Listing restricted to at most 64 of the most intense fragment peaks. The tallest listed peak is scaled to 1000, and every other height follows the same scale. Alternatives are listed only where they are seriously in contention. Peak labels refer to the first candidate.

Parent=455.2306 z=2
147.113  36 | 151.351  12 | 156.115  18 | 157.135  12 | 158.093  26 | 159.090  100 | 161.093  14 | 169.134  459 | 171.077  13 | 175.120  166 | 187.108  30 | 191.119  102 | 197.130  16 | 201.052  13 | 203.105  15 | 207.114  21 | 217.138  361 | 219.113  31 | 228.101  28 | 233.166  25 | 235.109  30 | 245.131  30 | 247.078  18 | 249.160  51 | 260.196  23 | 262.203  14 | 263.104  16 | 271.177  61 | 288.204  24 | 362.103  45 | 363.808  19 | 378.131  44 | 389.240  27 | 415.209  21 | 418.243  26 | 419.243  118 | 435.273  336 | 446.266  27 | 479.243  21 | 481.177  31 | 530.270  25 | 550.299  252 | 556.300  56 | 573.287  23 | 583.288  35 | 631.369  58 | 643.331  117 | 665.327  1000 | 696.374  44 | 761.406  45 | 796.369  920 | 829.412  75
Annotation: 175.120 is y1 +R, 288.204 is y2 +L, 435.273 is y3 +F, 550.299 is y4 +D, 665.327 is y5 +D, 796.369 is y6 +M, 245.131 is b2 +IM, 158.093 is y1-17, 271.177 is y2-17, 418.243 is y3-17, 217.138 is a2, 235.109 is int DF-28, 247.078 is int MD, 263.104 is int DF, 362.103 is int MDD, 378.131 is int DDF
Candidate: IMDDFLR
Certainty: 90%
PTMs: none
Monoisotopic mass: 908.4426 Da
Mass error: +4.5 ppm
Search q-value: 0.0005
Precursor neutral mass: 908.447 Da

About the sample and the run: Taxonomy: Arabidopsis thaliana. Sample details: strain: PSB-D; material: cell suspension culture. Enzymatic digestion was performed using trypsin. Run on Q Exactive.